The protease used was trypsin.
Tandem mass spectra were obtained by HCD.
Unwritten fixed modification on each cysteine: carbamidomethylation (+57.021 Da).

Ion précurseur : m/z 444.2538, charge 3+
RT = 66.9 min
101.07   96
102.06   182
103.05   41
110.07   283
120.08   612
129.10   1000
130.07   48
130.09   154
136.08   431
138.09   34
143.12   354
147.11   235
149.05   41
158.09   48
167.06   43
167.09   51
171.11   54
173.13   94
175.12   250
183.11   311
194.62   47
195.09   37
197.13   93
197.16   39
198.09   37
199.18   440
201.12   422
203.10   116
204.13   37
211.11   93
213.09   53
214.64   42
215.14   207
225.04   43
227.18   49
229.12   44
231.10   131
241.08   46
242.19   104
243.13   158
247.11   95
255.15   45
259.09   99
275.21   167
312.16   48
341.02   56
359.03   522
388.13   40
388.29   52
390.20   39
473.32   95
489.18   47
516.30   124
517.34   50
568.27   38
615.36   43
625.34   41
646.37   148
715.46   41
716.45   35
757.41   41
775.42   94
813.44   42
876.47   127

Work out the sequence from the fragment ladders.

The precursor's neutral mass is 1329.740 Da, given m/z 444.2538 and charge 3+.

y-ion series, C-terminus onward, starting at 19.018 (water plus a proton):
y1 147.11: +128.09 = K
y2 275.21: +128.10 = K
y3 388.29: +113.08 = L/I
y4 517.34: +129.05 = E
y5 646.37: +129.03 = E
y6 775.42: +129.05 = E
y7 876.47: +101.05 = T
From: last y ion; to: whole peptide (MH+); difference: 454.28 = a gap, not read here

Partial sequence: <454.28>TEEELKK. Any L could be I.

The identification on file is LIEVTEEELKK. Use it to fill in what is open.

Gap 454.28 -> LIEV (454.279)
Peptide mass: 1329.739 Da (calculated).

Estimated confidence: 0.99
Marked peaks: 102.06 immonium E | 129.10 y1-H2O | 130.09 y1-NH3 | 147.11 y1 | 199.18 a2 | 227.18 b2 | 275.21 y2 | 388.29 y3 | 517.34 y4 | 646.37 y5 | 757.41 y6-H2O | 775.42 y6 | 876.47 y7